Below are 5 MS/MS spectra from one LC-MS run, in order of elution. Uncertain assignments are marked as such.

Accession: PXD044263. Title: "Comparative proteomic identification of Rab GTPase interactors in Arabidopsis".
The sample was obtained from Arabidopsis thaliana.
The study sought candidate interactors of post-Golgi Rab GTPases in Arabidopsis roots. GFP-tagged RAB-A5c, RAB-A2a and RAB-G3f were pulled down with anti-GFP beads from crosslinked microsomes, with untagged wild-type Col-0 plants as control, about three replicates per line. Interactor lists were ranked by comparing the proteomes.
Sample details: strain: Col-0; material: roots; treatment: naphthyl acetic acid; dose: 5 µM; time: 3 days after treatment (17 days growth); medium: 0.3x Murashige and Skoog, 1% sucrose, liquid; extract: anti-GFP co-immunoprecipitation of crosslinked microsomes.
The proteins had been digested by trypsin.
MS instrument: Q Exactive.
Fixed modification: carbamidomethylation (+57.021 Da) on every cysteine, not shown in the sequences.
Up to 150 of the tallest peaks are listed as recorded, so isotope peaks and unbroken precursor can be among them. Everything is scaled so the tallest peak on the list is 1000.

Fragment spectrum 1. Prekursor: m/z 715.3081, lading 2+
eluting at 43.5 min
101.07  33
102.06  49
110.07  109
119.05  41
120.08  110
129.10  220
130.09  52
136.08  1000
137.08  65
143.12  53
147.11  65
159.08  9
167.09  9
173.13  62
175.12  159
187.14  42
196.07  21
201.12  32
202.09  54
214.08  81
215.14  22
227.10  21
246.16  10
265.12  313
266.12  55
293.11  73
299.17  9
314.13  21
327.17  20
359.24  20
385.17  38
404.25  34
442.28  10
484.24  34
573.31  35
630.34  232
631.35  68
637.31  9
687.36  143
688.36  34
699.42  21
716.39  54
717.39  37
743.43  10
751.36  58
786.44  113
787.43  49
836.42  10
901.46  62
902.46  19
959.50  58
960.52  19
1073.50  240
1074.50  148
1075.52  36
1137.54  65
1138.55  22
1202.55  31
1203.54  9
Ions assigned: 175.12 y1, 246.16 y2, 359.24 y3, 637.31 y5, 751.36 y6, 293.11 b2, 442.28 y4-CH4SO, 573.31 y5-CH4SO, 687.36 y6-CH4SO, 901.46 y8-CH4SO, 1073.50 y10-CH4SO, 1202.55 y11-CH4SO, 265.12 a2, 102.06 imm(E), 136.08 imm(Y), 137.08 imm(Y) 13C, 266.12 a2 13C, 688.36 y6-CH4SO 13C, 902.46 y8-CH4SO 13C, 1074.50 y10-CH4SO 13C, 1075.52 y10-CH4SO 13C2, 1203.54 y11-CH4SO 13C
Call: YEGDDVNMM[Oxidation]LAR
Estimated confidence: 45%
Could also be: YEGDDVNM[Oxidation]MLAR (prob. 45%)

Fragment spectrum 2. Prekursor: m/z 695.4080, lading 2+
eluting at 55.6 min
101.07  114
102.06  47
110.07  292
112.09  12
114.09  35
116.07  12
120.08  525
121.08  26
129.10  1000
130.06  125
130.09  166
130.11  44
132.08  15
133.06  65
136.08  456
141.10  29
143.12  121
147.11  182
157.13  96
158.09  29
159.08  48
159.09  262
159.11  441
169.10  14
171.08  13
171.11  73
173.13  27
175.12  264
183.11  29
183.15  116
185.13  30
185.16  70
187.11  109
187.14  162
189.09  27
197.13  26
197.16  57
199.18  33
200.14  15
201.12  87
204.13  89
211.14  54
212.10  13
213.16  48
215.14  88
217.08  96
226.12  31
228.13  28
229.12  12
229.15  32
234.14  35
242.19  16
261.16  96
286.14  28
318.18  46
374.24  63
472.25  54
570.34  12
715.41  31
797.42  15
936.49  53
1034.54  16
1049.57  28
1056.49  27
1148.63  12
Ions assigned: 147.11 y1, 204.13 y2, 261.16 y3, 374.24 y4, 936.49 y9, 1049.57 y10, 1148.63 y11, 242.19 b2, 129.10 y1-H2O, 130.09 y1-NH3, 187.11 y2-NH3, 159.09 imm(W), 130.11 y1-H2O 13C
Call: KLVLSTTSWLGGK
Estimated confidence: 99%

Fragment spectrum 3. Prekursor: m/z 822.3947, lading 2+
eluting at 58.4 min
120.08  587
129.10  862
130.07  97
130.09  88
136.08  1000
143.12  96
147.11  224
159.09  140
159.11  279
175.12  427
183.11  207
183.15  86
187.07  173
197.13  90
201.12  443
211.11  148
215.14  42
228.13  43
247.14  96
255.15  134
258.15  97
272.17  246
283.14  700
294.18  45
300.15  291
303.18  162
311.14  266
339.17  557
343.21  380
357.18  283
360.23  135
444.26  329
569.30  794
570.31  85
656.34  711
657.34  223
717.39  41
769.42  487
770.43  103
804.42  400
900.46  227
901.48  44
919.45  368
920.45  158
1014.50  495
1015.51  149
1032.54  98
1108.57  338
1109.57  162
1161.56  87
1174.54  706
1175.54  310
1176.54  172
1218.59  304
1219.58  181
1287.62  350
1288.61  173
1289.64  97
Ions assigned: 175.12 y1, 272.17 y2, 343.21 y3, 569.30 y5, 656.34 y6, 769.42 y7, 900.46 y8, 1014.50 y9, 1174.54 y10, 1287.62 y11, 357.18 b3, 255.15 y2-NH3, 211.11 b2-H2O, 339.17 b3-H2O, 201.12 a2, 228.13 internal VQ, 570.31 y5 13C, 657.34 y6 13C, 770.43 y7 13C, 1015.51 y9 13C, 1175.54 y10 13C, 1176.54 y10 13C2
Call: EVQLCNMLSPEAPR
Estimated confidence: 99%

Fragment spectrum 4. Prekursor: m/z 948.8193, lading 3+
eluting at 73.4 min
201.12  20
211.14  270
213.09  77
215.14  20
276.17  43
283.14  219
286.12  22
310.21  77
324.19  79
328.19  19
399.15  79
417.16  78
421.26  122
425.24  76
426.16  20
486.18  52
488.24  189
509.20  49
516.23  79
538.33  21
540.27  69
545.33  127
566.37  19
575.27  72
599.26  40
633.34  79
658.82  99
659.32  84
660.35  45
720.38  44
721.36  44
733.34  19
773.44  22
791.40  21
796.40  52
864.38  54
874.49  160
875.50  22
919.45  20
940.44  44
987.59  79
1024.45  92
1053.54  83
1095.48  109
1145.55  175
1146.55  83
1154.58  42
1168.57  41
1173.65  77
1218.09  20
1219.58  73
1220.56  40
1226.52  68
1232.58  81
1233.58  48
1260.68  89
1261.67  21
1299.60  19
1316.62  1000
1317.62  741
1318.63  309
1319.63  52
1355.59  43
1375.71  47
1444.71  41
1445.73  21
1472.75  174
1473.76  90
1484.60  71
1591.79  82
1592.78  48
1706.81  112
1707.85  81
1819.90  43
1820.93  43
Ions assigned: 421.26 y3, 633.34 y5, 720.38 y6, 791.40 y7, 919.45 y8, 1219.58 y11, 1316.62 y12, 658.82 y12++, 1444.71 y13, 1591.79 y14, 796.40 y14++, 1706.81 y15, 1819.90 y16, 201.12 b2, 1299.60 y12-NH3, 310.21 internal PLV, 328.19 internal LVD, 417.16 internal VDDS, 425.24 internal PLVD, 540.27 internal PLVDD, 659.32 y12++ 13C, 1317.62 y12 13C, 1318.63 y12 13C2, 1319.63 y12 13C3, 1592.78 y14 13C
Call: VTPLVDDSVVIDFKPGNEQASPDFVR
Estimated confidence: 90%
Probably co-isolated: FYDPDSGEITLDGVEIK [z=2] - 426.16 b3, 545.33 y5, 660.35 y6, 773.44 y7, 874.49 y8, 1260.68 y12, 1472.75 y14

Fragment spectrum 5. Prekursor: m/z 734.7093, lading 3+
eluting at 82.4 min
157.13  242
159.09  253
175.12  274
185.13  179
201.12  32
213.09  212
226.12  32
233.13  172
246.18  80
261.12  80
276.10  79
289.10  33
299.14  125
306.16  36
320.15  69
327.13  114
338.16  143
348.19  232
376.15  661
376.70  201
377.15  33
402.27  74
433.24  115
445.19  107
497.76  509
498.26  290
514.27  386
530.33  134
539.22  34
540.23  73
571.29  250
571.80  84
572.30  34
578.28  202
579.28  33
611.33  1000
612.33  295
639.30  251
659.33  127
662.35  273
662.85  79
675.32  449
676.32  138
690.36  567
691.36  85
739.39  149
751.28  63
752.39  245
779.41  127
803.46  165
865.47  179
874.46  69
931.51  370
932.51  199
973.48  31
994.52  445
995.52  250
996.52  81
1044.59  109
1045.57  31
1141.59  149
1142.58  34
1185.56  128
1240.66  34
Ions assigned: 246.18 y2, 402.27 y4, 530.33 y6, 690.36 y7, 803.46 y8, 931.51 y10, 1044.59 y11, 185.13 b2, 348.19 b3, 157.13 a2, 289.10 internal CGA, 691.36 y7 13C, 932.51 y10 13C
Call: ALYYIVM[Oxidation]QCLGAICGAGVVK
Estimated confidence: 90%